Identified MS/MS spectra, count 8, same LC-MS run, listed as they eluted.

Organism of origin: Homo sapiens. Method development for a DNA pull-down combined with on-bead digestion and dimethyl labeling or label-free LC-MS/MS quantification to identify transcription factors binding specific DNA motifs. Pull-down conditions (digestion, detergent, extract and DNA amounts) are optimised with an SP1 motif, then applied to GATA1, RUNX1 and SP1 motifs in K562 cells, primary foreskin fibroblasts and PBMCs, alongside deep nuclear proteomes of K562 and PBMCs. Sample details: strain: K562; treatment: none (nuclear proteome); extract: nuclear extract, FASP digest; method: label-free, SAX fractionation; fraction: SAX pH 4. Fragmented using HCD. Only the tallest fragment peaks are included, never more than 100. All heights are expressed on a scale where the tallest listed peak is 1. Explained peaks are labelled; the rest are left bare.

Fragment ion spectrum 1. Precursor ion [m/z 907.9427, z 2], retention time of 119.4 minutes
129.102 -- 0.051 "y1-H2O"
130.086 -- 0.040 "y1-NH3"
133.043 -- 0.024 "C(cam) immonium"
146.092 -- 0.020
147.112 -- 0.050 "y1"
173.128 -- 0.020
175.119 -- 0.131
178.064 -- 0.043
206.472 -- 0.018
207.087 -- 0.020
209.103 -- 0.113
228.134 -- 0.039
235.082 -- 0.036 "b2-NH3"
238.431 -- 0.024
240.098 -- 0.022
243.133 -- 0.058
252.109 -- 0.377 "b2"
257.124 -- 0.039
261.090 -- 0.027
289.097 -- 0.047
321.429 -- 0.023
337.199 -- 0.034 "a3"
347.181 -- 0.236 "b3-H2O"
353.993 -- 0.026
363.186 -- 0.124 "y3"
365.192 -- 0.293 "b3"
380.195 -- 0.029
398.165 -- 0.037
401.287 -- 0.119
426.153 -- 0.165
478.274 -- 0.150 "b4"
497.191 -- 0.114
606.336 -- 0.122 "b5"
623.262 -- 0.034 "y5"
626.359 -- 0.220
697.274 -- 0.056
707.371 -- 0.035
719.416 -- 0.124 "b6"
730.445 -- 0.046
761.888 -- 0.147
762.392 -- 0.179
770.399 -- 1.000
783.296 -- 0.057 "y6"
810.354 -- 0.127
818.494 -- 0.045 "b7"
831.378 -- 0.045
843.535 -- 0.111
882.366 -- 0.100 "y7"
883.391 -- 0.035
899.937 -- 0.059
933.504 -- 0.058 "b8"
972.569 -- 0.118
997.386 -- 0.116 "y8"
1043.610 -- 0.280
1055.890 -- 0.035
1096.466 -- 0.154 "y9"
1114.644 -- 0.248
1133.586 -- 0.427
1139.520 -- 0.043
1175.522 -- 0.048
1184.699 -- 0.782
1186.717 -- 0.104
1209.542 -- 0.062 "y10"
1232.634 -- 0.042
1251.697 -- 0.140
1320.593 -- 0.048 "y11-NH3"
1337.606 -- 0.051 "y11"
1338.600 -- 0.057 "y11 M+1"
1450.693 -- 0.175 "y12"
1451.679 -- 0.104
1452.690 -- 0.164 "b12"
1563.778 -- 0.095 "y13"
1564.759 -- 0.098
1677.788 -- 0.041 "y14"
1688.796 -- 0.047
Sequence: HNILQIVDVC[Carbamidomethyl]MESEK (0.99)
Error: +0.3 ppm

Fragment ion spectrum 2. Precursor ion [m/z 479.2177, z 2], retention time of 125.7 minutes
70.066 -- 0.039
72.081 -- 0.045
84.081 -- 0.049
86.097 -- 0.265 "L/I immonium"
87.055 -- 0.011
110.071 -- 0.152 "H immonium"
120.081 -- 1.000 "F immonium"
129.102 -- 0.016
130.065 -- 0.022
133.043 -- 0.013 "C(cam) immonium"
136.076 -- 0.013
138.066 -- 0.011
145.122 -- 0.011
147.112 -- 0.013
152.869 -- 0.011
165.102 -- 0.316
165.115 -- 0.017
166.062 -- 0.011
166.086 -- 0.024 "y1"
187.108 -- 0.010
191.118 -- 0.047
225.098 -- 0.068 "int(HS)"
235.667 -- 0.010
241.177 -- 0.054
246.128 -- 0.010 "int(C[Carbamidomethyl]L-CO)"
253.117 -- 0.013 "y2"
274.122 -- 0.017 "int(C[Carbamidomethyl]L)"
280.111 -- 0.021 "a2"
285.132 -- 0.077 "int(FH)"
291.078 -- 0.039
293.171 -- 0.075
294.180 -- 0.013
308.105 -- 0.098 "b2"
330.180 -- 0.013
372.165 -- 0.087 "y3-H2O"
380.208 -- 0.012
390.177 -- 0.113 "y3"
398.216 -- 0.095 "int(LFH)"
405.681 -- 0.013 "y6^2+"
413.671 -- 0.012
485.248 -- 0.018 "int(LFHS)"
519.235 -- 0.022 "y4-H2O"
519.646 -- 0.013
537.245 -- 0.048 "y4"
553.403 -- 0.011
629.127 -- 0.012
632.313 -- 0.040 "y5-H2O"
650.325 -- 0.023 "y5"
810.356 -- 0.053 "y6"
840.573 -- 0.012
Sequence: FC[Carbamidomethyl]LFHSF (0.99)
Error: -0.6 ppm

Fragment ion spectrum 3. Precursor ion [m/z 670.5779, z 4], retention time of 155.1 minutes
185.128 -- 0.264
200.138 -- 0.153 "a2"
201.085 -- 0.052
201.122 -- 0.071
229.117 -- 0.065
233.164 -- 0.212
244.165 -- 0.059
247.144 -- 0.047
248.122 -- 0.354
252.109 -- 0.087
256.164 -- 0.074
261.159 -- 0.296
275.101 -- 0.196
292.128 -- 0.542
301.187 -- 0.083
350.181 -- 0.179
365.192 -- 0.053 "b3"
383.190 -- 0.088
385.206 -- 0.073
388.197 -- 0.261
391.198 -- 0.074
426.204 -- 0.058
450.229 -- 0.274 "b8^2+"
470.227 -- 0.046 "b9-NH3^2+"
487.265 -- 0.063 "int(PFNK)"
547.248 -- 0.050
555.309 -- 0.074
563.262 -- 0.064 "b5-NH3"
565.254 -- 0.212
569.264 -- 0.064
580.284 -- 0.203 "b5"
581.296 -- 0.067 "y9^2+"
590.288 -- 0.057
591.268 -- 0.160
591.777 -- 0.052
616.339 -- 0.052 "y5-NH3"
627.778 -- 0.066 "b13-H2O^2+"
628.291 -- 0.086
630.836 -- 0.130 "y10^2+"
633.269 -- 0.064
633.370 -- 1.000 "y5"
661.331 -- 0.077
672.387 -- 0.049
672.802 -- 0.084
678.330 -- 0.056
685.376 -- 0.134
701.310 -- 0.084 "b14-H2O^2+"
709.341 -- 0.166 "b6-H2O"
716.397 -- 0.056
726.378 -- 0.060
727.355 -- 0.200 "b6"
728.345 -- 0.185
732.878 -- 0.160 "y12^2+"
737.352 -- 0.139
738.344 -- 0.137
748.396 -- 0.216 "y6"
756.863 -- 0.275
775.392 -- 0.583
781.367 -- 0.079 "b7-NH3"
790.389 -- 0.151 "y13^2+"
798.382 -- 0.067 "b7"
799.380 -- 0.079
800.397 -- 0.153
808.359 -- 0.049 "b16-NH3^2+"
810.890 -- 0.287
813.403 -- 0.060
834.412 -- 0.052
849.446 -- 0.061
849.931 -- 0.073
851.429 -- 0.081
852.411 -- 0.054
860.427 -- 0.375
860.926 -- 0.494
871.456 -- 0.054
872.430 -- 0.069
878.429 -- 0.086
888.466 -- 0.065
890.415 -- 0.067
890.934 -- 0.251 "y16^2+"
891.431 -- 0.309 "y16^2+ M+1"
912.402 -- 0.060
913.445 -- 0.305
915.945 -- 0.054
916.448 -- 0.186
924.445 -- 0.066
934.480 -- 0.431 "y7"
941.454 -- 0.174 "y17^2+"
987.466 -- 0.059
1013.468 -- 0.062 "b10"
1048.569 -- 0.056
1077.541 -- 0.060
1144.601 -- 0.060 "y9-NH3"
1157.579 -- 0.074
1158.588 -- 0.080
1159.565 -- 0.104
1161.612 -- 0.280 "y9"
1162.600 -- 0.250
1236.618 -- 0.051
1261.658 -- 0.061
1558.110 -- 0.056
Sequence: NIHNTFATGGSDGFVNIWDPFNKK (0.99)
Error: -2.0 ppm

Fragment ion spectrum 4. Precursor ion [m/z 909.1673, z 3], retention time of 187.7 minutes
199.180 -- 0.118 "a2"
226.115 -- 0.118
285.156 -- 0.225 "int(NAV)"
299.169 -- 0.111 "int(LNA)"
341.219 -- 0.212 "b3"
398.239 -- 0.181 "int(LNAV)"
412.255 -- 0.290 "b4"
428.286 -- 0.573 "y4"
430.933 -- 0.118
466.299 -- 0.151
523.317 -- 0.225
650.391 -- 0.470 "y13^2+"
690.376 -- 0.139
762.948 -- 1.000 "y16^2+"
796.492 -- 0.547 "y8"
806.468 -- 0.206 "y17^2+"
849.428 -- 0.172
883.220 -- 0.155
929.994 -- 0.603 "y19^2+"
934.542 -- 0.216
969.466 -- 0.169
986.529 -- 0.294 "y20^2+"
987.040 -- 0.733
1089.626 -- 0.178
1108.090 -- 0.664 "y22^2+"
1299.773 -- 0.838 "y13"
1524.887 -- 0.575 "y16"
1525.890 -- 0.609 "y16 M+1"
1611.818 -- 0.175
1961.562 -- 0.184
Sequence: LLNAVGWLC[Carbamidomethyl]SSPGAPIGVHPSLAPLAK (0.90)
Error: +0.6 ppm

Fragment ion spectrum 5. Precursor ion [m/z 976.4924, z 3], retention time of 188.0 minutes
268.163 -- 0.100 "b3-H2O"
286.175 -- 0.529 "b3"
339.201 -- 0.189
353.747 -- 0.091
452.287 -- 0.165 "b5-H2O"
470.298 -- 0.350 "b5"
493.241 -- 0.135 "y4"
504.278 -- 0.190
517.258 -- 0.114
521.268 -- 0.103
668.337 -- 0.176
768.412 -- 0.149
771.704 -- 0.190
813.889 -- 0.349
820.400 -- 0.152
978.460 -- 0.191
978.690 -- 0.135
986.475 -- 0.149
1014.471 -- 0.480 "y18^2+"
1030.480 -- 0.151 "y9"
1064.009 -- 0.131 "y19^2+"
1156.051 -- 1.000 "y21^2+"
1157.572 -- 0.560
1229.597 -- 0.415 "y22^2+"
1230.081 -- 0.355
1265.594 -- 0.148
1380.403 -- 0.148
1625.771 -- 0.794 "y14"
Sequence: TALLAFPSVGPTFPTYYAHADTLC[Carbamidomethyl]SVK (0.90)
Error: -0.7 ppm

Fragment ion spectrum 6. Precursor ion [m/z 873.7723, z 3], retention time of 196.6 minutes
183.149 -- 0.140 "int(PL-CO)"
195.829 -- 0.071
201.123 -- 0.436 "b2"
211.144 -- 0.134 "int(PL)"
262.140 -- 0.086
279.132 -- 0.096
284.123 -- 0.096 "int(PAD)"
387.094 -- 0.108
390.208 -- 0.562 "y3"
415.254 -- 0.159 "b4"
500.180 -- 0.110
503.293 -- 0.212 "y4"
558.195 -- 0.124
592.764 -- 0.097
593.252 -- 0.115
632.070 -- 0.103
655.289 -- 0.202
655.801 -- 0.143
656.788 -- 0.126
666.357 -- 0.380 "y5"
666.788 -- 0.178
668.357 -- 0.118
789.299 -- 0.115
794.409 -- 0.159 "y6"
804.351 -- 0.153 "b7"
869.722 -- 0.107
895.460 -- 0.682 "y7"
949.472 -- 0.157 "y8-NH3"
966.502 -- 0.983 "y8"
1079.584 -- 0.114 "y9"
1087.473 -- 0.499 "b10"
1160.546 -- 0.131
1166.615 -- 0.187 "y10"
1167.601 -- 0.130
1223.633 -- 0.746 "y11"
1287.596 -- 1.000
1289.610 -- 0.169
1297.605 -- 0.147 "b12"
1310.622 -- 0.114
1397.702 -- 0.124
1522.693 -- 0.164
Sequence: SLLTDC[Carbamidomethyl]NPADPLVGSIATQYLTNR (0.99)
Error: -2.3 ppm

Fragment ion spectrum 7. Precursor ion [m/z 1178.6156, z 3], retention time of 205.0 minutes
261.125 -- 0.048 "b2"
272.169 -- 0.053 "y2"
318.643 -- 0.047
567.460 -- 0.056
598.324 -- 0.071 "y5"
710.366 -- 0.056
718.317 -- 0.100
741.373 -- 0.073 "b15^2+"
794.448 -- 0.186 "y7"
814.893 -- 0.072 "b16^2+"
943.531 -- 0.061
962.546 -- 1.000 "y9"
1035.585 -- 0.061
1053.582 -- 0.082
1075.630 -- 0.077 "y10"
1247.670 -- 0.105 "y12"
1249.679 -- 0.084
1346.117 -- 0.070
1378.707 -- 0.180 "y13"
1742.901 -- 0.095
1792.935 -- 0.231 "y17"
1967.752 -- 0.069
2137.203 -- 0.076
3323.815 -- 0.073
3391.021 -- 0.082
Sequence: M[Oxidation]LGSPTSPKPGVNAQFLPGFLMGDLPAPVTPQPR (0.90)
Error: +1.1 ppm

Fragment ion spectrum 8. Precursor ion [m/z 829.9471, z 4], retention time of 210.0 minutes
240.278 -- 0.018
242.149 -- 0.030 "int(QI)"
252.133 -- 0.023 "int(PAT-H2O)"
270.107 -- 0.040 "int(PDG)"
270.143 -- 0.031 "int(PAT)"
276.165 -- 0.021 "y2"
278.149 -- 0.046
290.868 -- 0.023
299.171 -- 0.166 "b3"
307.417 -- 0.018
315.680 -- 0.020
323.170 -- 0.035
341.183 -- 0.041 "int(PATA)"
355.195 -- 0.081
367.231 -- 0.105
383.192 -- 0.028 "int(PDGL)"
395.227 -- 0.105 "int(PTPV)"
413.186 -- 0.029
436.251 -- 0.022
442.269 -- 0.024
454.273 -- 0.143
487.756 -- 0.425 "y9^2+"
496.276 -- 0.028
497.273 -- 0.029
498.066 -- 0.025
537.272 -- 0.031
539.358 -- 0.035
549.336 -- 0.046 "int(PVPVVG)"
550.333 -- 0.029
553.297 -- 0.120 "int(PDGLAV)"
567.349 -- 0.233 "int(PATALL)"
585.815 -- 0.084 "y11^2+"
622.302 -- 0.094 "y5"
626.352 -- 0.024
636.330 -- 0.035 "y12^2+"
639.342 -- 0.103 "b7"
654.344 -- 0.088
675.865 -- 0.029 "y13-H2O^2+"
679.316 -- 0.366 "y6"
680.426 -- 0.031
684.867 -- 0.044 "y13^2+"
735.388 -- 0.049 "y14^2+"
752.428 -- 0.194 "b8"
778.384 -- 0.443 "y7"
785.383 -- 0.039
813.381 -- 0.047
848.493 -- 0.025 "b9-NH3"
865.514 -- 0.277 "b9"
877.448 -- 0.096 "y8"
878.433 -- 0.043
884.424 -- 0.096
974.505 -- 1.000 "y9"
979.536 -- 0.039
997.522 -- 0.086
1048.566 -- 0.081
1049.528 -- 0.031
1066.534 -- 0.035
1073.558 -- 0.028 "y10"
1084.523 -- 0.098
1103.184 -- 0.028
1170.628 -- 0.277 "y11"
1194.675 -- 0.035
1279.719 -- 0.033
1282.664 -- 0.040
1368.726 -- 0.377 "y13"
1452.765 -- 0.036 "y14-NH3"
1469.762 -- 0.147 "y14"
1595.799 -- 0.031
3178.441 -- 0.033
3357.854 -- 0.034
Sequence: GQIPATALLPTMTPDGLAVTPTPVPVVGSQMTR (0.99)
Error: +0.7 ppm